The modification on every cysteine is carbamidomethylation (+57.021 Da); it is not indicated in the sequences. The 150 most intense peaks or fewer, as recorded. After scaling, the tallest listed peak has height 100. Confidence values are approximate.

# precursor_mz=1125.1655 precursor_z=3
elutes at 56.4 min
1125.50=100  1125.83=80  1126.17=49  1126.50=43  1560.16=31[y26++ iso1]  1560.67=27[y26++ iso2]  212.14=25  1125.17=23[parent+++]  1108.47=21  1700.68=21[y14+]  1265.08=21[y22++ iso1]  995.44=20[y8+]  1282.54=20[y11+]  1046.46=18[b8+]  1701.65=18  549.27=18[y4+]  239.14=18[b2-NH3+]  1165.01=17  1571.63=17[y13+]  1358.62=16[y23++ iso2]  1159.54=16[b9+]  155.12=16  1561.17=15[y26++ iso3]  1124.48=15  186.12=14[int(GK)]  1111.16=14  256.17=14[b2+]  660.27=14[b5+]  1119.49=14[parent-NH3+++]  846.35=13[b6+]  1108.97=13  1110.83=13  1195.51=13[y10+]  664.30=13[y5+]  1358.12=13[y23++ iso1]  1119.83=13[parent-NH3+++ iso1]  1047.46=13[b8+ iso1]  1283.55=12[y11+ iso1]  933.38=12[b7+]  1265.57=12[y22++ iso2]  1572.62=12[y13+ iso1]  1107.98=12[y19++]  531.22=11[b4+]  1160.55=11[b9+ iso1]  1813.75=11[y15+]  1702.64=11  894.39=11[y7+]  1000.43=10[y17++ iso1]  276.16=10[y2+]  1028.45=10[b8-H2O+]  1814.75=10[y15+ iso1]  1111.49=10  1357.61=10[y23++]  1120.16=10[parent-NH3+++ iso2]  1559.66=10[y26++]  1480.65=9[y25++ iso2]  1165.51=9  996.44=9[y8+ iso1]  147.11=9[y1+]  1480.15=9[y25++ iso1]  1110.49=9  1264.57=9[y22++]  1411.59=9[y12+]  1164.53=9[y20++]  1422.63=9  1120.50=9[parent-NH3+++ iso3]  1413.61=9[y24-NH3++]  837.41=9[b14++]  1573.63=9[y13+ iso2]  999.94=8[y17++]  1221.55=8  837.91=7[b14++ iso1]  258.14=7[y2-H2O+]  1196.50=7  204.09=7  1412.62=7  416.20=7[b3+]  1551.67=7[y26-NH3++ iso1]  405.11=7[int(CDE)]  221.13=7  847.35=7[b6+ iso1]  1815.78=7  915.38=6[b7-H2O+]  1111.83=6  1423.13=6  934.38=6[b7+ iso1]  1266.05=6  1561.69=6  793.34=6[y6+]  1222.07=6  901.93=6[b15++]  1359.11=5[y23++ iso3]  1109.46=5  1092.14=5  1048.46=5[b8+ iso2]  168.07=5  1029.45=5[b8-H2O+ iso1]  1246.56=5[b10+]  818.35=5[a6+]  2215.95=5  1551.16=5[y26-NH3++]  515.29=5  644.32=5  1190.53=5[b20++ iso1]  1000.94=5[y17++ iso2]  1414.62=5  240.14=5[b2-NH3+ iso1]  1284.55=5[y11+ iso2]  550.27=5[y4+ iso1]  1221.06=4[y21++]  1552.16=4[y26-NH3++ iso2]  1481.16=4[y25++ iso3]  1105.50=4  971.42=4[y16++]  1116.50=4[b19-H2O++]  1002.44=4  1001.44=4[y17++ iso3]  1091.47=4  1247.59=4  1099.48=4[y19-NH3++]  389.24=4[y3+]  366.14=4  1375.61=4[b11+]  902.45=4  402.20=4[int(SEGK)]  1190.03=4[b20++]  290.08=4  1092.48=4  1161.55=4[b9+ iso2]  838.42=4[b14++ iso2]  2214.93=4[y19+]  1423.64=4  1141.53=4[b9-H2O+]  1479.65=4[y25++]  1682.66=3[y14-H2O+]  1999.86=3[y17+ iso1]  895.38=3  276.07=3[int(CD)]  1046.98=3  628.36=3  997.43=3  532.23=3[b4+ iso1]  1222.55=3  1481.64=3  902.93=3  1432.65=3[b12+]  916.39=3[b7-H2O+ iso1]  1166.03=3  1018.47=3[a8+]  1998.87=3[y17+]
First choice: [Delta:H(2)C(2)]-TKCDEWSIISEGKIECESAETTEDCIEK
Estimated probability: 80%

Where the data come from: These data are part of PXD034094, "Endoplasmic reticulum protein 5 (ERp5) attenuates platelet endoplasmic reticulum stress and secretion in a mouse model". The sample originates from Mus musculus. The sample: genotype: wild type; material: platelet releasate; treatment: thrombin 0.5 U/ml; time: 5 min; sex: male. Digestion of the proteins employed trypsin. For these measurements the instrument was Q Exactive HF and fragmentation was done by HCD.